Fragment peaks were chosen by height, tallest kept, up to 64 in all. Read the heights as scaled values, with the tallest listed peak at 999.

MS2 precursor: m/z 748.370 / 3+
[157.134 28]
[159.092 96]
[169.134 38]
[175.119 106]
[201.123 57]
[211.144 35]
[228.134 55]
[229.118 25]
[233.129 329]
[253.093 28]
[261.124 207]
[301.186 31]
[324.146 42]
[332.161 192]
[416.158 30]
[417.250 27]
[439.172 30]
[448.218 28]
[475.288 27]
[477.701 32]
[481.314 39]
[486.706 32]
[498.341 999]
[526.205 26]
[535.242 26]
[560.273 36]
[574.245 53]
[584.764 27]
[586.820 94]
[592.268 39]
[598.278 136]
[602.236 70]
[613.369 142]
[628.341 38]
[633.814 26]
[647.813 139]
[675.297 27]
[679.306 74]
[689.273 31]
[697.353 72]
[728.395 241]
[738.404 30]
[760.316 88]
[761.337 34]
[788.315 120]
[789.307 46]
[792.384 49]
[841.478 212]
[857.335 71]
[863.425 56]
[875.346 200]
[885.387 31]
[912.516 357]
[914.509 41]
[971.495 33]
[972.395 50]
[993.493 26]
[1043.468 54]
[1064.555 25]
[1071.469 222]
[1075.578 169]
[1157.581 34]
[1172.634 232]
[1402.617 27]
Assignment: WYDHWSPVPYAIDDPLLR
Reliability: 99%
Lower-ranked matches: nothing close
PTMs: none
Chemical formula: C108H147N25O28
Calculated mass: 2242.0847 Da
Matched intensity: 80%
Bonds covered: 12 of 17
Neutral mass: 2242.088 Da
Labelled peaks:
[157.134 28] = unknown
[159.092 96] = imm W
[169.134 38] = unknown
[175.119 106] = y1
[201.123 57] = internal ID-CO
[211.144 35] = internal PL
[228.134 55] = unknown
[229.118 25] = internal ID
[233.129 329] = internal PY-CO
[253.093 28] = internal DH
[261.124 207] = internal PY
[301.186 31] = unknown
[324.146 42] = internal HW
[332.161 192] = internal PYA
[416.158 30] = internal YDH
[417.250 27] = unknown
[439.172 30] = internal DHW
[448.218 28] = unknown
[475.288 27] = unknown
[477.701 32] = b7-H2O^2
[481.314 39] = y4-NH3
[486.706 32] = b7^2
[498.341 999] = y4
[526.205 26] = internal DHWS
[535.242 26] = unknown
[560.273 36] = internal PYAID
[574.245 53] = a4
[584.764 27] = b9^2
[586.820 94] = y10^2
[592.268 39] = unknown
[598.278 136] = unknown
[602.236 70] = b4
[613.369 142] = y5
[628.341 38] = unknown
[633.814 26] = unknown
[647.813 139] = unknown
[675.297 27] = internal PYAIDD
[679.306 74] = unknown
[689.273 31] = unknown
[697.353 72] = unknown
[728.395 241] = y6
[738.404 30] = unknown
[760.316 88] = a5
[761.337 34] = unknown
[788.315 120] = b5
[789.307 46] = unknown
[792.384 49] = unknown
[841.478 212] = y7
[857.335 71] = b6-H2O
[863.425 56] = unknown
[875.346 200] = b6
[885.387 31] = unknown
[912.516 357] = y8
[914.509 41] = unknown
[971.495 33] = unknown
[972.395 50] = b7
[993.493 26] = unknown
[1043.468 54] = a8
[1064.555 25] = unknown
[1071.469 222] = b8
[1075.578 169] = y9
[1157.581 34] = unknown
[1172.634 232] = y10
[1402.617 27] = b11

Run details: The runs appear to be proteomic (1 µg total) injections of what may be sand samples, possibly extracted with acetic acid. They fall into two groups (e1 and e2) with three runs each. Proteins were digested with trypsin. Peptide fragmentation: HCD.